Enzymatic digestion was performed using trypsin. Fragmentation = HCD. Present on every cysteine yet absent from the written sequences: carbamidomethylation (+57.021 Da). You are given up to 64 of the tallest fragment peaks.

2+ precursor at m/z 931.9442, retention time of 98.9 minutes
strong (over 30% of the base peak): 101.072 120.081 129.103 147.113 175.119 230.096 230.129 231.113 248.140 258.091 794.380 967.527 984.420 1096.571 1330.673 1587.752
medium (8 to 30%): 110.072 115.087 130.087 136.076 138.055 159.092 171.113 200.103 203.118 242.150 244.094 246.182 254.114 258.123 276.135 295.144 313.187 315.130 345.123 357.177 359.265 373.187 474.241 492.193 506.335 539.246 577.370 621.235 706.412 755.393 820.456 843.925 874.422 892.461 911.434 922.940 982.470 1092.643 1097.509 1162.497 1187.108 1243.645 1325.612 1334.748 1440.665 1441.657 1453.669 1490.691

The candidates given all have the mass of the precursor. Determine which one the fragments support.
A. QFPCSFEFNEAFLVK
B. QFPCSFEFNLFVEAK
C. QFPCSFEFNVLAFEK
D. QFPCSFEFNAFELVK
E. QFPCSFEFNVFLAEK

Final answer: A, QFPCSFEFNEAFLVK.

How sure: 0.99
Interpreted peaks: 248.140 a2; 120.081 F immonium; 794.380 y13++; 258.091 int. PC; 1587.752 y13; 147.113 y1; 129.103 y1-H2O; 1330.673 y11; 101.072 a1; 1096.571 y9; 967.527 y8; 230.096 int. PC-CO; 276.135 b2; 246.182 y2; 345.123 int. PCS; 258.123 b2-H2O; 1243.645 y10; 359.265 y3; 922.940 p-H2O++; 244.094 int. NE; 820.456 y7; 130.087 y1-NH3; 506.335 y4; 577.370 y5; 621.235 int. PCSFE; 315.130 int. NEA; 1490.691 y12; 706.412 y6; 373.187 b3; 492.193 int. FPCS